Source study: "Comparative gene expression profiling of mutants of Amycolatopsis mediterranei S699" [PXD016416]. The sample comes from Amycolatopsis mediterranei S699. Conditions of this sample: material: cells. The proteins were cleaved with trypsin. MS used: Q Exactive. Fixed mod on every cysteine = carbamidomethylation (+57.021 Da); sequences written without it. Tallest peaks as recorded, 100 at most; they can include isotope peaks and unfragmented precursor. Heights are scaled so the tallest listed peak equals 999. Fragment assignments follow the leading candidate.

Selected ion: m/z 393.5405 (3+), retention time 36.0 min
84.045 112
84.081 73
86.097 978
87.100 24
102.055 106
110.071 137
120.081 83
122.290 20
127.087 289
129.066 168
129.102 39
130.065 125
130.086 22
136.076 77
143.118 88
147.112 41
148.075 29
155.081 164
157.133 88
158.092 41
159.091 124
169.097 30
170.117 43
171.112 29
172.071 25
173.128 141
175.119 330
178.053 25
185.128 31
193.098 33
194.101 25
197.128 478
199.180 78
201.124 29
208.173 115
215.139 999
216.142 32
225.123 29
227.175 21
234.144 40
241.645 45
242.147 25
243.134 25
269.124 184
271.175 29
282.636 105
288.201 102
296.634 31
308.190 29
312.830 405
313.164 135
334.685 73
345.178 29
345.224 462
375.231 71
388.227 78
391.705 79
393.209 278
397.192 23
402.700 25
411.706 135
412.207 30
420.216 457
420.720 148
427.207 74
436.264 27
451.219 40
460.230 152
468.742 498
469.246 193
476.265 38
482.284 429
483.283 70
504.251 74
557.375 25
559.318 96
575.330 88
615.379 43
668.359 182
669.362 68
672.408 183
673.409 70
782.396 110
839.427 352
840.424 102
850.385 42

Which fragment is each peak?
  175.119 y1
  288.201 y2
  345.224 y3
  482.284 y4
  241.645 y4²⁺
  668.359 y5
  334.685 y5²⁺
  782.396 y6
  391.705 y6²⁺
  839.427 y7
  420.216 y7²⁺
  468.742 y8²⁺
  312.830 y8³⁺
  243.134 b2
  158.092 y1-NH3
  271.175 y2-NH3
  411.706 y7-NH3²⁺
  460.230 y8-NH3²⁺
  225.123 b2-H2O
  102.055 a1
  215.139 a2
  127.087 int PG-CO
  143.118 int GL-CO
  155.081 int PG
  171.112 int GL
  172.071 int GN
  269.124 int PGN
  84.045 immonium E-H2O
  86.097 immonium L/I
  110.071 immonium H
  159.091 immonium W
  87.100 immonium L/I+i
  216.142 a2+i
  242.147 y4²⁺+i
  313.164 y8³⁺+i
  412.207 y7-NH3²⁺+i
  420.720 y7²⁺+i
  469.246 y8²⁺+i
  483.283 y4+i
  669.362 y5+i
  840.424 y7+i

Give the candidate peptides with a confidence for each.
EIPGNWHGLR
P(correct): 99%